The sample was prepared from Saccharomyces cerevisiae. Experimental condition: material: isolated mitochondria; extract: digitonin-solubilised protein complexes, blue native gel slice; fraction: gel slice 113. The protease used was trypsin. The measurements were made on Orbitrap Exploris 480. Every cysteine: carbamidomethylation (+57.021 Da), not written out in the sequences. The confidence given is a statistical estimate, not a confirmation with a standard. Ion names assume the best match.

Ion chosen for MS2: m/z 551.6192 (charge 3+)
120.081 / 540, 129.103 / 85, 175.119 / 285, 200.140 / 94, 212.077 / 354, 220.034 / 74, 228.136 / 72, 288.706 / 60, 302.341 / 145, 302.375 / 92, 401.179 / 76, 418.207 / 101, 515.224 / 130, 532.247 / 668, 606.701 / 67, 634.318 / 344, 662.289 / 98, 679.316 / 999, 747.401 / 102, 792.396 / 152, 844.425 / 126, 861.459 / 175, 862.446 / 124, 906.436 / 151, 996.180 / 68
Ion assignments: 175.119 = y1+ +R | 418.207 = y3+ +QD | 532.247 = y4+ +N | 679.316 = y5+ +F | 792.396 = y6+ +I | 906.436 = y7+ +N | 200.140 = b2+ +KA | 634.318 = b6+ | 747.401 = b7+ +L | 861.459 = b8+ +N | 401.179 = y3-NH3+ | 515.224 = y4-NH3+ | 662.289 = y5-NH3+ | 844.425 = b8-NH3+ | 228.136 = internal LN | 120.081 = imm F
Top candidate: KAFESALNIFNQDR (99%)
Mods: none
Elemental formula: C73H113N21O23
Calculated mass: 1651.8318 Da
Backbone bonds with an ion: 8 of 13
Order not shown by the fragments: K1-A2, F3-A6, Q12-D13